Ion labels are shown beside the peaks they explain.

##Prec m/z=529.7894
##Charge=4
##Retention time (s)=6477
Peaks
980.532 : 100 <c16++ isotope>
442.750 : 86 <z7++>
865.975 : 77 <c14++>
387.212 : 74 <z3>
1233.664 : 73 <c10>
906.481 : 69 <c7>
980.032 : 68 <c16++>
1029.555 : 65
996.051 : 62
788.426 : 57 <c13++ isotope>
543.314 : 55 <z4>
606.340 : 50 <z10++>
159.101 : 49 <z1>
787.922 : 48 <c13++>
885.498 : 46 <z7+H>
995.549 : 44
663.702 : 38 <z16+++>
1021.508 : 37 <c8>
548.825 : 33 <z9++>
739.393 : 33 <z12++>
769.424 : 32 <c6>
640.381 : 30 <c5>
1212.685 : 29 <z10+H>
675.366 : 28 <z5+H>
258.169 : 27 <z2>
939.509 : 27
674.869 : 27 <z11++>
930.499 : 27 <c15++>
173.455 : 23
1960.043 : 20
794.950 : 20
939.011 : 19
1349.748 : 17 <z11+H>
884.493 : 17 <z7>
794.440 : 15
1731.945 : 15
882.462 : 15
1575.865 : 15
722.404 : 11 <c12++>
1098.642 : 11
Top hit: [Gln->pyro-Glu]-QILEREHDLVLPMREVR
Match confidence: secure
Explained intensity: 78%
Backbone bonds with an ion: 11 of 16
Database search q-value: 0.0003
From protein: Fatty acid synthase (Fasn, P19096)
Protein positions: 2158-2174

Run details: The sample material stems from Mus musculus. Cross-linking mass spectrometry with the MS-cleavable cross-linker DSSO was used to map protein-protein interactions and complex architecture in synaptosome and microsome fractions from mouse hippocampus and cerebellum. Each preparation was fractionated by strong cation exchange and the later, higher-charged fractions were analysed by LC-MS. Experimental condition: run type: fraction series; strain: C57BL/6; material: cerebellum; extract: synaptosome fraction; treatment: DSSO cross-linking; fraction: SCX fraction 19. The protease here was trypsin. Tandem mass spectra were obtained on LTQ Orbitrap Elite by means of ETD fragmentation.